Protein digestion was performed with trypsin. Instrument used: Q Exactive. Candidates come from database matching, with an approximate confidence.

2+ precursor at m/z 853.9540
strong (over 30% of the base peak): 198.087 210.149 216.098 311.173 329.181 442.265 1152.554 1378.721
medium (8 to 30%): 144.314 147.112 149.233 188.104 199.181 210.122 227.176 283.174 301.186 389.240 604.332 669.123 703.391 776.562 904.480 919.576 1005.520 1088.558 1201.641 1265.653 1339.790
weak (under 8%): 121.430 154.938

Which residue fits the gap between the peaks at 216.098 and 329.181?
That is a gap of 113.083, so it matches leucine or isoleucine (L/I) (residue mass 113.084).

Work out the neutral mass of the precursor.
1705.893 Da; that is (m/z − 1.00728) times 2.

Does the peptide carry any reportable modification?
Affirmative: oxidation on M6.

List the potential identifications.
NTILIM(ox)TSNVGASELK (99%)

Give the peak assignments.
147.112 [y1], 188.104 [a2], 198.087 [b2-H2O], 199.181 [internal-IL-CO], 216.098 [b2], 227.176 [internal-IL], 301.186 [a3], 311.173 [b3-H2O], 329.181 [b3], 389.240 [y3], 442.265 [b4], 604.332 [y6], 703.391 [y7], 904.480 [y9], 1005.520 [y10], 1088.558 [y11-CH4SO], 1152.554 [y11], 1201.641 [y12-CH4SO], 1378.721 [y13]

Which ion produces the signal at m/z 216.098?
m/z 216.098: b2, the first 2 residues (NT), charge 1+.

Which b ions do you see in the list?
b2, b3 and b4.

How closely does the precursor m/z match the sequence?
Calculated m/z: 853.9533; error: +0.8 ppm.

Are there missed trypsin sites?
Zero.